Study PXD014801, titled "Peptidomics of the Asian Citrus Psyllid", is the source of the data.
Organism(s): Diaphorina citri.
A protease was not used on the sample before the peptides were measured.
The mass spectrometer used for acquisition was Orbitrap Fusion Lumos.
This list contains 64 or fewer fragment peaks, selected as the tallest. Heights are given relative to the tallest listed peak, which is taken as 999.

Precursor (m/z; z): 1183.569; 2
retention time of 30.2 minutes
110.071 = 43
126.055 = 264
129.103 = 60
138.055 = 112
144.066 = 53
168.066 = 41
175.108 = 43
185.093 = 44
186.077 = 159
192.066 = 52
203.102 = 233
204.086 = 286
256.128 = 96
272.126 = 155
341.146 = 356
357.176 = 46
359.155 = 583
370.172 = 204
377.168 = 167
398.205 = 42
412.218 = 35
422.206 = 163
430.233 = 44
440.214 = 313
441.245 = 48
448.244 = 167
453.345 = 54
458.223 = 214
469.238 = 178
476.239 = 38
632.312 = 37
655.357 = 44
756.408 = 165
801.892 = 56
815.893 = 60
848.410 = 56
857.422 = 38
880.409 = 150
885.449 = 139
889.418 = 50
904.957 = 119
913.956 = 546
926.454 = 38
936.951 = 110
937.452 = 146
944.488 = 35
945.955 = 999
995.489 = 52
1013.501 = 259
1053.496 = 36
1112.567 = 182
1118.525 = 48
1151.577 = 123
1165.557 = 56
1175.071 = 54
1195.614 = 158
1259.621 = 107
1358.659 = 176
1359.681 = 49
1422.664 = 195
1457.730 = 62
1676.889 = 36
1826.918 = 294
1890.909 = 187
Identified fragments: 398.205 = y3 +HEI | 655.357 = y5 +RT | 756.408 = y6 +T | 885.449 = y7 +E | 1013.501 = y8 +Q | 1112.567 = y9 +V | 1259.621 = y10 +M[Oxidation] | 1422.664 = y11 +Y | 1890.909 = y16 | 945.955 = y16 2+ | 995.489 = y17 2+ +V | 203.102 = b2 +TT | 377.168 = b4 +SS | 476.239 = b5 +V | 1053.496 = b19 2+ | 1195.614 = y10-CH4SO | 1826.918 = y16-CH4SO | 913.956 = y16-CH4SO 2+ | 936.951 = y16-H2O 2+ | 937.452 = y16-NH3 2+ | 185.093 = b2-H2O | 272.126 = b3-H2O | 359.155 = b4-H2O | 458.223 = b5-H2O | 926.454 = b10-H2O | 175.108 = a2 | 448.244 = a5 | 1151.577 = precursor-CH4SO 2+ | 1175.071 = precursor-NH3 2+ | 357.176 = int. VQE | 370.172 = int. PGSQ | 110.071 = H immonium
Peptide matches:
#1 TTSSVPGSQVYM[Oxidation]VQETRTHEI (0.99)
Modifications: oxidation on M12
Elemental formula: C99H160N28O37S
Monoisotopic mass: 2365.1220 Da
Explained intensity: 63%
Bonds covered: 12 of 20
Precursor neutral mass: 2365.123 Da